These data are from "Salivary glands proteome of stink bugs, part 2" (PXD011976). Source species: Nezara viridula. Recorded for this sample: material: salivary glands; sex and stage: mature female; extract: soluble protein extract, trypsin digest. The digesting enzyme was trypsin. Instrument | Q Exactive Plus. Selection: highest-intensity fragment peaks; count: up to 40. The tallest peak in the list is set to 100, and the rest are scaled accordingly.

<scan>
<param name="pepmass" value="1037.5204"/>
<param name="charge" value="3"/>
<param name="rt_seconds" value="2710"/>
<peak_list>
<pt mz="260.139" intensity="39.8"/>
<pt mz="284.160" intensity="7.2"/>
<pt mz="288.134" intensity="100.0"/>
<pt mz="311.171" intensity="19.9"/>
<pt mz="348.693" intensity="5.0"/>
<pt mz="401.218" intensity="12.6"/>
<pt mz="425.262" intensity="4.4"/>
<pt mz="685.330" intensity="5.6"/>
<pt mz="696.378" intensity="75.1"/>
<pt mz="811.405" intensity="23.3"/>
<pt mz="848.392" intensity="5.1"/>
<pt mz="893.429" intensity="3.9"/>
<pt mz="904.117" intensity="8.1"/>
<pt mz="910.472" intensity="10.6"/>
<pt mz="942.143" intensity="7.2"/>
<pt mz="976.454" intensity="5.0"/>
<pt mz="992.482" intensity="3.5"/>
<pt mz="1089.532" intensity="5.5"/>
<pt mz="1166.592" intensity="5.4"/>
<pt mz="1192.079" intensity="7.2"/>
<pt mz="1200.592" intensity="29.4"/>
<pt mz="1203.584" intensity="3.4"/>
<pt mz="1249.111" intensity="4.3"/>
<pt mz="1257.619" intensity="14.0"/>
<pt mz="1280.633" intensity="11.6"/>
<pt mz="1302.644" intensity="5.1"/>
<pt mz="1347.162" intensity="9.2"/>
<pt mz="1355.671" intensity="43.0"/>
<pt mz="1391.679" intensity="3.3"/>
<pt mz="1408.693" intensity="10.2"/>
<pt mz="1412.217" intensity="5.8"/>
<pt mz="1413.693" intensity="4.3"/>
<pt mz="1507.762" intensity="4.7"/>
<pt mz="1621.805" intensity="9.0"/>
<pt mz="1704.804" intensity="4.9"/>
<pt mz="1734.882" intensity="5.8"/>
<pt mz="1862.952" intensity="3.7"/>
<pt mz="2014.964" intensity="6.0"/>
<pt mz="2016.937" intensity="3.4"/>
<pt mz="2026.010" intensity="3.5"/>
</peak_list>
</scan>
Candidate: TWLPVNPNYYQLNVQNQQVDPSSHLR (confidence 0.99)
Modifications: none; Formula: C139H208N40O42; Precursor mass error: +0.8 ppm; Explained intensity: 87%; Bond coverage: 16 of 25; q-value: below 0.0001; Protein match: alpha-glucosidase (NEZAVI_LOCUS11507, A0A9P0MRX4); Taxon: Nezara viridula; Order taken from the database: T1-W2, P4-V5, P7-Y9, P21-S23, H24-R26
Peak assignments: a(2) 260.14 | b(2) 288.13 | internal PVN 311.17 | y(6)^2 348.69 | b(3) 401.22 | y(3) 425.26 | internal PVNPNY 685.33 | y(6) 696.38 | y(7) 811.41 | y(23)^3 904.12 | y(8) 910.47 | y(10) 1166.59 | y(20)-NH3^2 1192.08 | y(20)^2 1200.59 | y(21)^2 1257.62 | y(11) 1280.63 | y(23)-NH3^2 1347.16 | y(23)^2 1355.67 | y(12) 1408.69 | y(24)^2 1412.22 | y(13) 1507.76 | y(14) 1621.81 | y(15) 1734.88 | y(16) 1862.95 | y(17) 2026.01